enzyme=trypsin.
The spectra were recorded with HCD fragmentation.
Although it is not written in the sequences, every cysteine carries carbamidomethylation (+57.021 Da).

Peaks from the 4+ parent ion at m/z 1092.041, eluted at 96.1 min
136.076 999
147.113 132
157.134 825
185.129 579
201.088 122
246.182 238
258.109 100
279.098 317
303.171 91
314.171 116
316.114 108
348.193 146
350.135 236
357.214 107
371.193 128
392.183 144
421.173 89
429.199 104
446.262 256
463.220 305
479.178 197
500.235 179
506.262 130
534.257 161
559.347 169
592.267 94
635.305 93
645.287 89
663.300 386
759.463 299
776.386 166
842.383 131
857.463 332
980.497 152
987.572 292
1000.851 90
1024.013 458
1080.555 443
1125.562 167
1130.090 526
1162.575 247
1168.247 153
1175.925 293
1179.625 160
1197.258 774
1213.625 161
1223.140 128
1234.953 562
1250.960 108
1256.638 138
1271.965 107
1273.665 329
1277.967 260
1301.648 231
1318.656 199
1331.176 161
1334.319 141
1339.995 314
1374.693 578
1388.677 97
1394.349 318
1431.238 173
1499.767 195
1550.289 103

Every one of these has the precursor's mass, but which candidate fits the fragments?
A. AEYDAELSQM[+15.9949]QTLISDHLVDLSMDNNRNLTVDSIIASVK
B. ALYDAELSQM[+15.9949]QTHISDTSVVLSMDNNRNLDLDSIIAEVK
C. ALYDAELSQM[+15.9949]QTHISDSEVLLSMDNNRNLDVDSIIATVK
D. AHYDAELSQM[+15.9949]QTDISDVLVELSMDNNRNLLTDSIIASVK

B, which is ALYDAELSQM[+15.9949]QTHISDTSVVLSMDNNRNLDLDSIIAEVK.

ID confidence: 99%
Matched peaks: 136.076 imm(Y) | 147.113 y1 | 157.134 a2 | 185.129 b2 | 201.088 int. AE | 246.182 y2 | 279.098 int. YD | 314.171 int. AEL | 316.114 int. DAE | 348.193 b3 | 350.135 int. YDA | 357.214 y3-H2O | 392.183 int. LYD | 429.199 int. DAEL | 446.262 y4 | 463.220 b4 | 479.178 int. YDAE | 506.262 a5 | 534.257 b5 | 559.347 y5 | 635.305 a6 | 645.287 b6-H2O | 663.300 b6 | 759.463 y7 | 776.386 b7 | 857.463 y15^2 | 980.497 y17^2 | 987.572 y9 | 1024.013 y18^2 | 1080.555 y19^2 | 1125.562 y30^3 | 1130.090 y20^2 | 1168.247 y31^3 | 1179.625 y21^2 | 1197.258 y32^3 | 1223.140 y22^2 | 1234.953 y33^3 | 1273.665 y23^2 | 1277.967 y34^3 | 1301.648 y35^3 | 1331.176 y24^2 | 1339.995 y36^3 | 1374.693 y25^2 | 1394.349 y37^3 | 1431.238 y26^2 | 1499.767 y27^2 | 1550.289 y28^2